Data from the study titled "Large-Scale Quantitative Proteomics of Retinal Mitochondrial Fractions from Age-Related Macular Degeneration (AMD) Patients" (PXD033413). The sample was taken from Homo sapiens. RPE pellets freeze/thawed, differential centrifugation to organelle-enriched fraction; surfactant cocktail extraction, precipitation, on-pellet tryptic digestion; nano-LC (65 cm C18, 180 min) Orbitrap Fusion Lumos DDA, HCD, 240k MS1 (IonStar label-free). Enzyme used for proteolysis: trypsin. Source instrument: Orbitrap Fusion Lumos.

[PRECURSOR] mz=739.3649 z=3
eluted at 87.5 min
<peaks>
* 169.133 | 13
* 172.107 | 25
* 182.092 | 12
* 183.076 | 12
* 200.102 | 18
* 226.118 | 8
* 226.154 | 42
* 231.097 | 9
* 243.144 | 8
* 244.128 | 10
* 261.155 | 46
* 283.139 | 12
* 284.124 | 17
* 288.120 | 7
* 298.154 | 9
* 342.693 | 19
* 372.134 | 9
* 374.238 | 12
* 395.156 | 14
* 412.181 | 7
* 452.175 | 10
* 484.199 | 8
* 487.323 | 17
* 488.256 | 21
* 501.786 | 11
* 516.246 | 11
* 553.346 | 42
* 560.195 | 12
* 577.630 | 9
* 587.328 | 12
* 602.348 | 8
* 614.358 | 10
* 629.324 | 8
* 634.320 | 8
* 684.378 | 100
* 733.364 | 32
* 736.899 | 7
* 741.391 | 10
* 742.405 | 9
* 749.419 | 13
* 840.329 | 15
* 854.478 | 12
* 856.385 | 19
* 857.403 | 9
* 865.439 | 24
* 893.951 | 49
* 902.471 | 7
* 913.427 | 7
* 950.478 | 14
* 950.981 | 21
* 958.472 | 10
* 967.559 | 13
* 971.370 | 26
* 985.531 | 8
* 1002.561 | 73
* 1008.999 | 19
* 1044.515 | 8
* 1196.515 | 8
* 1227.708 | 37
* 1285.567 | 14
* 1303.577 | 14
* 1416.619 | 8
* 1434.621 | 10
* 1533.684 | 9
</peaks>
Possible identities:
1. QATEGPC[Carbamidomethyl]NMPKPGVFDLINK	99%
Mods: carbamidomethylation on C7 | Formula: C96H154N26O30S2 | Theoretical neutral mass: 2215.0766 Da | Precursor error: -1.7 ppm | Explained intensity: 60% | Cleavages seen: 13 of 19 | From protein: Enoyl-CoA delta isomerase 2 (ECI2, O75521) | Location: 71-90 | Neutral mass: 2215.073 Da
Matched peaks:
<peaks>
* 169.133 | 13 <unknown>
* 172.107 | 25 <a2>
* 182.092 | 12 <b2-H2O>
* 183.076 | 12 <b2-NH3>
* 200.102 | 18 <b2>
* 226.118 | 8 <unknown>
* 226.154 | 42 <internal PK>
* 231.097 | 9 <internal TE>
* 243.144 | 8 <y2-H2O>
* 244.128 | 10 <y2-NH3>
* 261.155 | 46 <y2>
* 283.139 | 12 <b3-H2O>
* 284.124 | 17 <b3-NH3>
* 288.120 | 7 <internal TEG>
* 298.154 | 9 <unknown>
* 342.693 | 19 <unknown>
* 372.134 | 9 <internal PC[Carbamidomethyl]N>
* 374.238 | 12 <y3>
* 395.156 | 14 <unknown>
* 412.181 | 7 <b4-H2O>
* 452.175 | 10 <unknown>
* 484.199 | 8 <unknown>
* 487.323 | 17 <y4>
* 488.256 | 21 <unknown>
* 501.786 | 11 <y9^2>
* 516.246 | 11 <internal PGVFD>
* 553.346 | 42 <unknown>
* 560.195 | 12 <unknown>
* 577.630 | 9 <unknown>
* 587.328 | 12 <unknown>
* 602.348 | 8 <y5>
* 614.358 | 10 <y11^2>
* 629.324 | 8 <internal PGVFDL>
* 634.320 | 8 <unknown>
* 684.378 | 100 <unknown>
* 733.364 | 32 <p-H2O^3>
* 736.899 | 7 <y13^2>
* 741.391 | 10 <unknown>
* 742.405 | 9 <unknown>
* 749.419 | 13 <y6>
* 840.329 | 15 <b8-H2O>
* 854.478 | 12 <unknown>
* 856.385 | 19 <b16-H2O^2>
* 857.403 | 9 <unknown>
* 865.439 | 24 <y15^2>
* 893.951 | 49 <y16^2>
* 902.471 | 7 <unknown>
* 913.427 | 7 <unknown>
* 950.478 | 14 <unknown>
* 950.981 | 21 <unknown>
* 958.472 | 10 <y17^2>
* 967.559 | 13 <unknown>
* 971.370 | 26 <b9-H2O>
* 985.531 | 8 <y9-NH3>
* 1002.561 | 73 <y9>
* 1008.999 | 19 <y18^2>
* 1044.515 | 8 <y19^2>
* 1196.515 | 8 <b11-H2O>
* 1227.708 | 37 <y11>
* 1285.567 | 14 <unknown>
* 1303.577 | 14 <unknown>
* 1416.619 | 8 <unknown>
* 1434.621 | 10 <unknown>
* 1533.684 | 9 <unknown>
</peaks>